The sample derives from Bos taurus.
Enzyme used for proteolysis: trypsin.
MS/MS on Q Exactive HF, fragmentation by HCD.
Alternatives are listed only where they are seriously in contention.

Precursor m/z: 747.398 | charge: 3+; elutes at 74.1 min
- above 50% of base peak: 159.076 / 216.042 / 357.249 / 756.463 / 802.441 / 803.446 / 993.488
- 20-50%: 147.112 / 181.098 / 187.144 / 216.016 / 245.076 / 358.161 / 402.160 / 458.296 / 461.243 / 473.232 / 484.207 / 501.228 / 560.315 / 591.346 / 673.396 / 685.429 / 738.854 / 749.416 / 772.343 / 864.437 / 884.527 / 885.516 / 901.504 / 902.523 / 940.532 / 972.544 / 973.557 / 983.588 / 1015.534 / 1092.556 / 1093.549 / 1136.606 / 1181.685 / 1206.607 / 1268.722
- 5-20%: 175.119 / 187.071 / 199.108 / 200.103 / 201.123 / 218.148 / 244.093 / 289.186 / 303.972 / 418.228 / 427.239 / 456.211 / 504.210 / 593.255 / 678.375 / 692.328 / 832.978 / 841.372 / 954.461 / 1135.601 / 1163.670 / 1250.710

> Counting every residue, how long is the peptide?
Peptide length = 22 residues.

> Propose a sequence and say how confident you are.
* SAADELNASLSPTVQAQVTPIK, very strong

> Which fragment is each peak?
b(2) 159.08
y(7) 756.46
y(3) 357.25
y(8) 884.53
y(11) 1181.69
y(11)²⁺ 591.35
y(4) 458.30
y(1) 147.11
DEL internal 358.16
y(12) 1268.72
y(6) 685.43
y(9) 983.59
b(8) 772.34
b(9)-H2O 841.37
b(10)-H2O 954.46
y(12)-H2O 1250.71
y(11)-H2O 1163.67

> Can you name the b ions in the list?
b2 and b8.

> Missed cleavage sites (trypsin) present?
No missed sites.

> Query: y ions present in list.
y1, y3, y4, y6, y7, y8, y9, y11 and y12.